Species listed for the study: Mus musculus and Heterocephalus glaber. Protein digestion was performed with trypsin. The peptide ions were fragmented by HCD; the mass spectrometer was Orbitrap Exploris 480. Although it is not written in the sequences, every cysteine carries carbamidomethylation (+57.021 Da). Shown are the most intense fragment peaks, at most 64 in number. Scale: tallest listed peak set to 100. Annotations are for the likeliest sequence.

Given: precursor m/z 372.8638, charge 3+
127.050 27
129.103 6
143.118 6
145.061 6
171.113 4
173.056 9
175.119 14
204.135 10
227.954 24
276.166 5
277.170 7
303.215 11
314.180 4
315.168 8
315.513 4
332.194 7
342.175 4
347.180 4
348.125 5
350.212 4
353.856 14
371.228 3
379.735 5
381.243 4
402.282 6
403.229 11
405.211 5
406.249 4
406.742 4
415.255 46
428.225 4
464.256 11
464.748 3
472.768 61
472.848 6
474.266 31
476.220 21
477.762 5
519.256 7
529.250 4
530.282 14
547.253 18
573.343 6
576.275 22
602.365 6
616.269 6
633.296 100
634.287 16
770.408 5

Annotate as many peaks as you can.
{"472.768": "y(8)^2", "415.255": "y(7)^2", "175.119": "y(1)", "353.856": "y(9)^3", "530.282": "y(9)^2", "464.256": "y(8)-17^2", "303.215": "y(2)", "173.056": "b(2)", "277.170": "y(7)^3", "145.061": "a(2)", "402.282": "y(3)", "602.365": "y(5)", "379.735": "y(6)^2", "406.249": "y(7)-18^2", "315.513": "y(8)^3", "406.742": "y(7)-17^2", "428.225": "internal AREA"}

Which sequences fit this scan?
1) GDDAREAVKR - 99%